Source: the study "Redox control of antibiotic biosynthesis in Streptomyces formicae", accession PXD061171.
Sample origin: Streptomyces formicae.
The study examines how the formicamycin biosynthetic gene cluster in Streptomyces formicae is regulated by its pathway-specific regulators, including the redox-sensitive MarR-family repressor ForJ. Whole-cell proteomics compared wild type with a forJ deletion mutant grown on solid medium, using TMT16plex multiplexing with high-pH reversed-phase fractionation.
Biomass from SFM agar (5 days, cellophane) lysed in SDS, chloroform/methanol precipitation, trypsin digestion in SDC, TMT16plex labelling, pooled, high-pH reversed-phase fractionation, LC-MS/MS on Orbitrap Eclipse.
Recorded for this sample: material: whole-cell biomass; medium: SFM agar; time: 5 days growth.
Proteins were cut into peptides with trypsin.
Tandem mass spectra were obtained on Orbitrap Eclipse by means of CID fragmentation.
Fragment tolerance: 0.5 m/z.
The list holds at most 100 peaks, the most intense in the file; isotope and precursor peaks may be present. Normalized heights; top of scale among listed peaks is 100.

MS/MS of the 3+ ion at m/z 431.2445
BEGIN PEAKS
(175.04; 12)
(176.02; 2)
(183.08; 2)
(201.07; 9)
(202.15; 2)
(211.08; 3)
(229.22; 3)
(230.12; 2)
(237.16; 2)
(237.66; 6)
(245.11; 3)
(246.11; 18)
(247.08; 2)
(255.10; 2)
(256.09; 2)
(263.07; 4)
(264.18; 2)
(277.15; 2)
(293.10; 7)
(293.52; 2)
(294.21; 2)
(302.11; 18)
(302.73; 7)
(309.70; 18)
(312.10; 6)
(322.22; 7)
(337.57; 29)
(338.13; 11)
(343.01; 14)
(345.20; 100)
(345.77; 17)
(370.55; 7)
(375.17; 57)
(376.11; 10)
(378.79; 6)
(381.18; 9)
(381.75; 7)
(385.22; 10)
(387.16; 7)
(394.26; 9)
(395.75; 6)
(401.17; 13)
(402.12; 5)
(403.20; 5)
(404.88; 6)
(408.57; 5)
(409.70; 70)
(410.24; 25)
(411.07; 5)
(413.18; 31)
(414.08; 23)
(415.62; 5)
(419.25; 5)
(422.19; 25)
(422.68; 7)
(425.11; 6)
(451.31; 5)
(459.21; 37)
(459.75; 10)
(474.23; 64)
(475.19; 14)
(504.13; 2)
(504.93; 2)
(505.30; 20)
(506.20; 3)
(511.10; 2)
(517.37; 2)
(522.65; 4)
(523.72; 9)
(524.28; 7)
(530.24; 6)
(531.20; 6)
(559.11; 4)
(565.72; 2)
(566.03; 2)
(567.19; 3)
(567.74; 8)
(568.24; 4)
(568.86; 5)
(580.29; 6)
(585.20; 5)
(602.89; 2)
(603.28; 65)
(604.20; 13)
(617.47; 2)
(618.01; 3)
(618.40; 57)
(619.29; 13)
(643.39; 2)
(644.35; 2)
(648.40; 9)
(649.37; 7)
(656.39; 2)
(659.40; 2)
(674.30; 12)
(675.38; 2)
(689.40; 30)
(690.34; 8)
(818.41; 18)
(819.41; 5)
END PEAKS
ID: (tmtpro)-AELAEVEAR (confidence 99%)
PTMs: a TMTpro tag on the N-terminus
Chemical formula: C49[13C]7H95N13[15N]2O19
Calculated mass: 1290.7104 Da
Bonds covered: 7 of 8
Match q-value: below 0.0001
Neutral mass: 1290.712 Da
Order taken from the database: A1-E2
Fragment ions: 175.04 is y1+, 237.66 is y4++, 246.11 is y2+, 302.11 is y5++, 337.57 is y6++, 345.20 is b4++, 375.17 is y3+, 376.11 is y3+ isotope, 385.22 is y7-H2O++, 394.26 is y7++, 409.70 is b5++, 459.75 is b6++, 474.23 is y4+, 475.19 is y4+ isotope, 505.30 is b2+, 506.20 is b2+ isotope, 523.72 is b7++, 603.28 is y5+, 604.20 is y5+ isotope, 618.40 is b3+, 619.29 is b3+ isotope, 674.30 is y6+, 675.38 is y6+ isotope, 689.40 is b4+, 690.34 is b4+ isotope, 818.41 is b5+, 819.41 is b5+ isotope